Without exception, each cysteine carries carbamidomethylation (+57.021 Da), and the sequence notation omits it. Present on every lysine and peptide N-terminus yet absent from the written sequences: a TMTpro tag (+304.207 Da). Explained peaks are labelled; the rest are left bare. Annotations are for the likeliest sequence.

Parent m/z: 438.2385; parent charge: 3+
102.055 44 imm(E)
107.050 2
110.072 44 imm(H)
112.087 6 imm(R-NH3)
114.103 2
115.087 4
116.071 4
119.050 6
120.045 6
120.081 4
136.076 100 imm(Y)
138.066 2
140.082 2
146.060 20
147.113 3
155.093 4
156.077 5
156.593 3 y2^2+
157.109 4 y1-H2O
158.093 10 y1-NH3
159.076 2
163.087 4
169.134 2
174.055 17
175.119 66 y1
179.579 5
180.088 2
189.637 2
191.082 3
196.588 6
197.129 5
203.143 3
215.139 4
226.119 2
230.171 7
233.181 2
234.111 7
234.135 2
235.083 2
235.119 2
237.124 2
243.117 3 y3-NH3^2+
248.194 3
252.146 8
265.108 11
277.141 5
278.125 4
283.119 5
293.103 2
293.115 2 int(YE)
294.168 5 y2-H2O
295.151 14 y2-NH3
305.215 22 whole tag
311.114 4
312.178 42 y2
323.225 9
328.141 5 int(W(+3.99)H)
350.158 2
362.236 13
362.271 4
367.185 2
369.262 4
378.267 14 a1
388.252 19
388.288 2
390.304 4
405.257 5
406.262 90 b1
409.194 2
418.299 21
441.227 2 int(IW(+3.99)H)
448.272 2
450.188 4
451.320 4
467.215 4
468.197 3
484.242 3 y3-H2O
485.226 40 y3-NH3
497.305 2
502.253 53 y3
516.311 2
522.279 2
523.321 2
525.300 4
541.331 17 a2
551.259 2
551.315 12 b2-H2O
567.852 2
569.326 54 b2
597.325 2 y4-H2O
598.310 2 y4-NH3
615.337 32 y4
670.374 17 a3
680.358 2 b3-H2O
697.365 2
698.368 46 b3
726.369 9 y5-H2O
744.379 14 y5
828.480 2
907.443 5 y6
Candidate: TYEIW(+3.99)HR
Probability correct: 90%
Precursor error: +3.1 ppm
Bonds covered: 6 of 6
Protein: Chromodomain-helicase-DNA-binding protein 4 (CHD4, Q14839)
Position in protein: 1725-1731
Taxon: Homo sapiens
Observed mass: 1311.694 Da

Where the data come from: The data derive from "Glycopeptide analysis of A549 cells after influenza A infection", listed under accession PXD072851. Recorded for this sample: organism: Homo sapiens; influenza A virus; strain: A549; material: cells; fraction: F13. Cleavage enzyme: trypsin. Method used for fragmentation: HCD.